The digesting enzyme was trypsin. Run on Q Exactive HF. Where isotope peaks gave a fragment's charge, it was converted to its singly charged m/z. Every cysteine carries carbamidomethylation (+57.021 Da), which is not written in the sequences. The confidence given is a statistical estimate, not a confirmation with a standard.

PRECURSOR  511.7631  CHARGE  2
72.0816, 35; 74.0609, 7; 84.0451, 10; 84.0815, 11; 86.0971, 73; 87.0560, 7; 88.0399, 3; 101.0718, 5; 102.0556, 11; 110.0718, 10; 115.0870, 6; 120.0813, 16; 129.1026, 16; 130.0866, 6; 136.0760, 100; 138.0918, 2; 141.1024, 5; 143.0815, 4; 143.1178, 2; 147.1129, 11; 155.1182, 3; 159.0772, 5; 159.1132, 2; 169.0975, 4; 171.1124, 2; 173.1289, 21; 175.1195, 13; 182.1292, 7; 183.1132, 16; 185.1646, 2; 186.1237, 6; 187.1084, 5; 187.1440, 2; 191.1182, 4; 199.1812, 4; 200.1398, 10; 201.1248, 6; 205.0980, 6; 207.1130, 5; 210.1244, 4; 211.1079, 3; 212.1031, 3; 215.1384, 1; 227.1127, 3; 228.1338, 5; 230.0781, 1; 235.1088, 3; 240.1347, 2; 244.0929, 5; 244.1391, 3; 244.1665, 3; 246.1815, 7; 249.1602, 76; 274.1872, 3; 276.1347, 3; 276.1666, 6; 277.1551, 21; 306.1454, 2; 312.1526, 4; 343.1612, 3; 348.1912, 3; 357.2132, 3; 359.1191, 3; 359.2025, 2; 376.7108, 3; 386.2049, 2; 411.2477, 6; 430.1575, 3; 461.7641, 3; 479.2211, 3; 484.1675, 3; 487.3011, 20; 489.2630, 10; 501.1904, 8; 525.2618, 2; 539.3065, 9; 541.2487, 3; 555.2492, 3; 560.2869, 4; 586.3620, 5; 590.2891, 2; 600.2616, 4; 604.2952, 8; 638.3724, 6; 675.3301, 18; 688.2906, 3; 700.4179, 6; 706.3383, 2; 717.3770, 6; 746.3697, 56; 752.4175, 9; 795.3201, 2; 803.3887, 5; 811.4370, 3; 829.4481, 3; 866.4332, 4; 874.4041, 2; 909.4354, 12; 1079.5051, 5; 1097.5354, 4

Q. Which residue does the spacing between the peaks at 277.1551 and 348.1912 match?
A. The two peaks differ by 71.0361; this matches alanine (A), residue mass 71.0371.

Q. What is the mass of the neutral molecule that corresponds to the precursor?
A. 1021.512 Da. Working: subtract the proton mass 1.00728 from the m/z, then multiply by 2.

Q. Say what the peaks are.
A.
136.0760	Y immonium
249.1602	a2
86.0971	L/I immonium
746.3697	y7
72.0816	V immonium
277.1551	b2
675.3301	y6
129.1026	y1-H2O
909.4354	y8
147.1129	y1
102.0556	E immonium
84.0815	K-NH3 immonium
84.0451	E-H2O immonium
489.2630	y4
604.2952	y5
246.1815	y2
87.0560	N immonium
115.0870	int(AA-CO)
130.0866	y1-NH3
207.1130	int(YA-CO)
244.0929	int(NE)
143.0815	int(AA)
357.2132	y3-H2O
343.1612	int(NEV)
348.1912	b3
359.1191	int(DNE)
430.1575	int(ADNE)
235.1088	int(YA)
88.0399	D immonium
306.1454	int(YAA)
230.0781	int(DN)

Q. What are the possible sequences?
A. LYAADNEVK (confidence 99%)